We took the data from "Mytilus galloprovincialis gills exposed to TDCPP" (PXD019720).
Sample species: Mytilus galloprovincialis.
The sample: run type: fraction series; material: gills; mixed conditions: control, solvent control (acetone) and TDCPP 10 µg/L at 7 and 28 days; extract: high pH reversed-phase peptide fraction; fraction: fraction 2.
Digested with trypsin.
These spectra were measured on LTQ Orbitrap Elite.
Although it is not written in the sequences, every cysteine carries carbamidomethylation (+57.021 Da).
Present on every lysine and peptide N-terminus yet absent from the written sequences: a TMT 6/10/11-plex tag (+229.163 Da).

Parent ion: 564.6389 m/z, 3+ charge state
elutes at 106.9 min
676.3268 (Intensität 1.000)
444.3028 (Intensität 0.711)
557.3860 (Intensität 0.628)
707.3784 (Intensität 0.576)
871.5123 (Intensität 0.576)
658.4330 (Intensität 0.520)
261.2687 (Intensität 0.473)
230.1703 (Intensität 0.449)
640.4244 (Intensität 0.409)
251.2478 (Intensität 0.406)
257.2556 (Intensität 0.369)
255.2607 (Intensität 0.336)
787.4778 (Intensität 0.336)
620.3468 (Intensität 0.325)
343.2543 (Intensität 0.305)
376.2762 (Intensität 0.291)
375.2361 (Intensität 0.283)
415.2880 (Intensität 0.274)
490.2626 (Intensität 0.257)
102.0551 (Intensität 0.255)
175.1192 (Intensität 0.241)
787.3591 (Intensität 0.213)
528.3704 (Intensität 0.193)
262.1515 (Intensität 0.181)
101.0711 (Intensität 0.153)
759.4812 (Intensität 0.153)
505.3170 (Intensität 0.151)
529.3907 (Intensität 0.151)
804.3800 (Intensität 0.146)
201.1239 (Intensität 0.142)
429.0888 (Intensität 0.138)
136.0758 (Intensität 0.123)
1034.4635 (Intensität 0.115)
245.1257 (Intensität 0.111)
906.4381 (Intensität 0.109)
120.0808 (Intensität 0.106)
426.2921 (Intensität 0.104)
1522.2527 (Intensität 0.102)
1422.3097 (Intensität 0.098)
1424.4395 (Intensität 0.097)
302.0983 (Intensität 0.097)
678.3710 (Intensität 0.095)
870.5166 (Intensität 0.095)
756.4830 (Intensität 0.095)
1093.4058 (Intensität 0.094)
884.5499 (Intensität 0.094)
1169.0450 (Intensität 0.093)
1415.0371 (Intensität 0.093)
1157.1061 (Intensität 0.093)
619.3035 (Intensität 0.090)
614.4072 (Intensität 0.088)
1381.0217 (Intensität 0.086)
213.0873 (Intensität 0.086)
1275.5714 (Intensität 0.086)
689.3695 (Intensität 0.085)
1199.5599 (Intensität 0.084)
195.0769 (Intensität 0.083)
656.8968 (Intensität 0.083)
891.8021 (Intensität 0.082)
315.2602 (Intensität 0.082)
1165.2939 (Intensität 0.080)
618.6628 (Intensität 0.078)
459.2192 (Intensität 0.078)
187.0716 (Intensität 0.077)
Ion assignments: 175.1192 y1+, 262.1515 y2+, 375.2361 y3+, 490.2626 y4+, 619.3035 y5+, 676.3268 y6+, 804.3800 y7+, 343.2543 b1+, 444.3028 b2+, 557.3860 b3+, 658.4330 b4+, 787.4778 b5+, 245.1257 y2-NH3+, 787.3591 y7-NH3+, 426.2921 b2-H2O+, 640.4244 b4-H2O+, 870.5166 b6-H2O+, 315.2602 a1+, 529.3907 a3+, 759.4812 a5+, 187.0716 internal-GE, 201.1239 internal-IS, 302.0983 internal-GED, 101.0711 immonium Q, 102.0551 immonium E, 230.1703 tag ion
Putative peptide: LTITETQGEDISR, near certain, 99%
Chemical formula: C68[13C]4H123N18[15N]O27
Theoretical neutral mass: 1690.8940 Da
Share of listed intensity explained: 52%
Bonds covered: 12 of 12